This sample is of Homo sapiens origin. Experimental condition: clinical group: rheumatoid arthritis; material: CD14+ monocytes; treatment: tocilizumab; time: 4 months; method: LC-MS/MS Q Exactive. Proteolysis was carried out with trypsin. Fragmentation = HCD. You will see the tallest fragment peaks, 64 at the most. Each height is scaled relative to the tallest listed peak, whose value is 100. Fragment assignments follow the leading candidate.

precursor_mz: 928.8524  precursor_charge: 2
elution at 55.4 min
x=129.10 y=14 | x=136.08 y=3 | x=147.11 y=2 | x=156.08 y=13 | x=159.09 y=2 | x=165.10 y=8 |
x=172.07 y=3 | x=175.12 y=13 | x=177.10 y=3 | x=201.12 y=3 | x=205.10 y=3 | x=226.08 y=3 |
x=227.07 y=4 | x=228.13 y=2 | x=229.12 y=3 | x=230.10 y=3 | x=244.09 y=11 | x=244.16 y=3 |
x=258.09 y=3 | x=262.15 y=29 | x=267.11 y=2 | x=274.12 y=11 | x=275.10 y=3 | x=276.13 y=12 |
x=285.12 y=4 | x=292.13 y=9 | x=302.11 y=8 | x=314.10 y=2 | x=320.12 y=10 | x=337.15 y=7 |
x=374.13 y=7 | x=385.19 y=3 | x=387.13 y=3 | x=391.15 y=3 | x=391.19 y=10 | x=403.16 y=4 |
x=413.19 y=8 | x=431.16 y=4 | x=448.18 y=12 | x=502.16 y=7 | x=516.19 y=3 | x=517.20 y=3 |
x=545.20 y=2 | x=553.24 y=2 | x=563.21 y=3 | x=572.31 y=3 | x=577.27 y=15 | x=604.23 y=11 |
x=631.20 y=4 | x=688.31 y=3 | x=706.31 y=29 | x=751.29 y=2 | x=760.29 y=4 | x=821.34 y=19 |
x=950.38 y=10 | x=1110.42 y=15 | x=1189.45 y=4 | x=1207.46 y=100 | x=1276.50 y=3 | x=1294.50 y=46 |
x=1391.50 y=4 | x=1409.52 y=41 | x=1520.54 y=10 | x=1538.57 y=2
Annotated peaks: 175.12 -> y1 +R, 262.15 -> y2 +S, 391.19 -> y3 +E, 577.27 -> y4 +W, 706.31 -> y5 +E, 821.34 -> y6 +D, 950.38 -> y7 +E, 1110.42 -> y8 +C(cam), 1207.46 -> y9 +P, 604.23 -> y9++, 1294.50 -> y10 +S, 1409.52 -> y11 +D, 320.12 -> b3 +N(deam)GF, 448.18 -> b4 +Q, 563.21 -> b5 +D, 688.31 -> y5-H2O, 1189.45 -> y9-H2O, 1391.50 -> y11-H2O, 1520.54 -> y12-NH3, 760.29 -> y12-H2O++, 302.11 -> b3-H2O, 431.16 -> b4-NH3, 545.20 -> b5-H2O, 292.13 -> a3, 177.10 -> int. GF-CO, 205.10 -> int. GF, 230.10 -> int. PC(cam)-CO, 244.09 -> int. QD, 258.09 -> int. PC(cam), 276.13 -> int. FQ, 387.13 -> int. PC(cam)E, 403.16 -> int. WES, 502.16 -> int. PC(cam)ED, 631.20 -> int. PC(cam)EDE, 159.09 -> immonium W
Call: N(deam)GFQDSPC(cam)EDEWESR
ID confidence: high
Lower-ranked matches: NGFQ(deam)DSPC(cam)EDEWESR, very low
Calculated monoisotopic mass: 1855.6955 Da
Cleavages seen: 12 of 14
Species: Homo sapiens
Precursor neutral mass: 1855.690 Da